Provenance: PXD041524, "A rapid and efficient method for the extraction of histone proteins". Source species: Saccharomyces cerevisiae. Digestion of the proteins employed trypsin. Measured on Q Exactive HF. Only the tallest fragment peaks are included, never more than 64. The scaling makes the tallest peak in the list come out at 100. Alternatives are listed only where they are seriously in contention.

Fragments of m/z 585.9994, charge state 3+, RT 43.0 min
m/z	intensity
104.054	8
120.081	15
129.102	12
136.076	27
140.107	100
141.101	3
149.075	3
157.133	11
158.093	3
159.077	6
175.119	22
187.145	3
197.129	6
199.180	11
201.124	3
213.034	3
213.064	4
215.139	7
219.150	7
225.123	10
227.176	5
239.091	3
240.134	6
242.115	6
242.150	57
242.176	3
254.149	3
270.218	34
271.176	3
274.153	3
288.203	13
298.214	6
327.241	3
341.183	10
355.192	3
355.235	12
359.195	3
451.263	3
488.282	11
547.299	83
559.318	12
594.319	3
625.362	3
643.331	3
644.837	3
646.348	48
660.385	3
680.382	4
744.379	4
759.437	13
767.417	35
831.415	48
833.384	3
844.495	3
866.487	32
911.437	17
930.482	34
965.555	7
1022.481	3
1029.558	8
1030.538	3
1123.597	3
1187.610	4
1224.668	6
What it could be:
  GK(+56.03)ILTGTVVSTK(+56.03)M(+15.99)HR, 90%
Precursor mass error: +2.9 ppm; Organism: Saccharomyces cerevisiae; Measured neutral mass: 1754.976 Da
Annotated peaks:
104.054	imm M
158.093	y1-NH3
175.119	y1
225.123	b2-NH3
242.150	b2
327.241	a3
355.235	b3
359.195	internal TGTV
594.319	y10 2+
643.331	y4
644.837	y11 2+
680.382	y5-CH4SO
744.379	y5
767.417	y6-CH4SO
831.415	y6
866.487	y7-CH4SO
930.482	y7
965.555	y8-CH4SO
1029.558	y8
1187.610	y10
1224.668	y11-CH4SO